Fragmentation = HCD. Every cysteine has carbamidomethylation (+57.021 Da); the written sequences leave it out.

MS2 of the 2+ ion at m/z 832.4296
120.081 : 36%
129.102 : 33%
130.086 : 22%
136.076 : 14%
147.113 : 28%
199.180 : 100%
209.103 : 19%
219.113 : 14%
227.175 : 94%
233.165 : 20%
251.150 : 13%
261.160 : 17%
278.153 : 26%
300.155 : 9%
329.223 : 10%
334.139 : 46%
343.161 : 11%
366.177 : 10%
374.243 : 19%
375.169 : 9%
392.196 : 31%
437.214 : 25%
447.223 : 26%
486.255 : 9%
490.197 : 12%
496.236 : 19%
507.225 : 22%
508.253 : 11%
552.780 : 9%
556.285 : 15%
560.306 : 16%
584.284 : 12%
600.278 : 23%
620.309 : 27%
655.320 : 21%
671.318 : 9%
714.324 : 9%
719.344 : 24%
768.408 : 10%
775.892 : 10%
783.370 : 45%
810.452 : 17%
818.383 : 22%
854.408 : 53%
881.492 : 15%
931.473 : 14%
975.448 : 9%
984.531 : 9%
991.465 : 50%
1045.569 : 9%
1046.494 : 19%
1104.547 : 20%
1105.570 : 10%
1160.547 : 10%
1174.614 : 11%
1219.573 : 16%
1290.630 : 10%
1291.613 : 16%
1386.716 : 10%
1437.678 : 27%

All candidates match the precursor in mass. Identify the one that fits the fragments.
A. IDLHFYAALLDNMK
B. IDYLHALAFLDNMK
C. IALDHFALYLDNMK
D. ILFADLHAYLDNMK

D

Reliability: confident
Identified fragments: 120.08 Imm-F | 129.10 y1-H2O+ | 130.09 y1-NH3+ | 136.08 Imm-Y | 147.11 y1+ | 199.18 a2+ | 209.10 internal HA | 219.11 internal FA | 227.18 b2+ | 233.17 internal LF-CO | 251.15 internal LH | 261.16 internal LF | 278.15 y2+ | 300.16 internal ADL | 334.14 internal FAD | 343.16 internal LDN | 366.18 internal DLH | 374.24 b3+ | 375.17 y3-NH3+ | 392.20 y3+ | 437.21 internal ADLH | 447.22 internal LFAD | 490.20 y4-NH3+ | 496.24 y8++ | 507.23 y4+ | 552.78 y9++ | 560.31 b5+ | 620.31 y5+ | 719.34 y12++ | 775.89 y13++ | 783.37 y6+ | 810.45 b7+ | 854.41 y7+ | 881.49 b8+ | 991.47 y8+ | 1104.55 y9+ | 1219.57 y10+ | 1290.63 y11+ | 1386.72 b12+ | 1437.68 y12+